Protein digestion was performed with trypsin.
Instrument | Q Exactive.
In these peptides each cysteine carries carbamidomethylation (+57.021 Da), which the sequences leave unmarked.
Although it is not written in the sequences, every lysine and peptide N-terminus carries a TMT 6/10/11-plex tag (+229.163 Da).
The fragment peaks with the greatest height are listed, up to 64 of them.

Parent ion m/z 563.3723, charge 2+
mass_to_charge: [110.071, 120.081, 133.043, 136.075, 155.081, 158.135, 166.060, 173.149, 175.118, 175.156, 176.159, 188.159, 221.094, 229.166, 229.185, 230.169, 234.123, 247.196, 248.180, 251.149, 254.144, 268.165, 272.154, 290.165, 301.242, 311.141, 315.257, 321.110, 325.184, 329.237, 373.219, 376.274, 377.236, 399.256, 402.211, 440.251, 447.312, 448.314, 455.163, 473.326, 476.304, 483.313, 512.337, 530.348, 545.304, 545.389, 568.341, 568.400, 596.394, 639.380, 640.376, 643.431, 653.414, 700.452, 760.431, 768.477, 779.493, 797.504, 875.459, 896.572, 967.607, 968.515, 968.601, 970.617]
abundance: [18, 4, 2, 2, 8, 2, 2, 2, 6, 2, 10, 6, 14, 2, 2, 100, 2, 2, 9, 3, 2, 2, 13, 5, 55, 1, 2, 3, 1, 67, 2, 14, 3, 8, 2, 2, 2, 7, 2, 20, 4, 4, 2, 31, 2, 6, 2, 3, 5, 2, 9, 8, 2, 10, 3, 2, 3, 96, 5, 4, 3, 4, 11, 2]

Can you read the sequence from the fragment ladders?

The precursor has m/z 563.3723 and charge 2+, which gives a neutral mass of 1124.730 Da.

Stepping through the y ions from the C-terminus, beginning from water plus a proton (19.018):
y1 376.274: +357.256 = K(+229.16)
y2 473.326: +97.052 = P
y3 530.348: +57.022 = G
y4 643.431: +113.083 = L/I
y5 700.452: +57.021 = G
y6 797.504: +97.052 = P
End of the y ladder to MH+: 328.23 = V with the terminal +229.16

b ions in order from the N-terminus, measured from a proton (1.007):
b1 329.237: +328.230 = V with the terminal +229.16
b3 483.313: +154.076 = maybe G + P; order not shown
b4 596.394: +113.081 = L/I
b5 653.414: +57.020 = G
Remaining mass between the last b ion and MH+ - H2O: 454.31 = maybe K(+229.16) + P; order not shown

Matched to VPGIGPK, 1124.732 Da calc. The masses do not tell L from I, so that choice is not read from the ladders.

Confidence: 0.99
Peak identities: 376.27: y1+; 473.33: y2+; 530.35: y3+; 643.43: y4+; 700.45: y5+; 797.50: y6+; 399.26: y6++; 329.24: b1+; 483.31: b3+; 596.39: b4+; 653.41: b5+; 512.34: y3-H2O+; 301.24: a1+; 568.40: a4+; 155.08: internal-PG; 268.17: internal-PGI; 325.18: internal-PGIG; 230.17: whole tag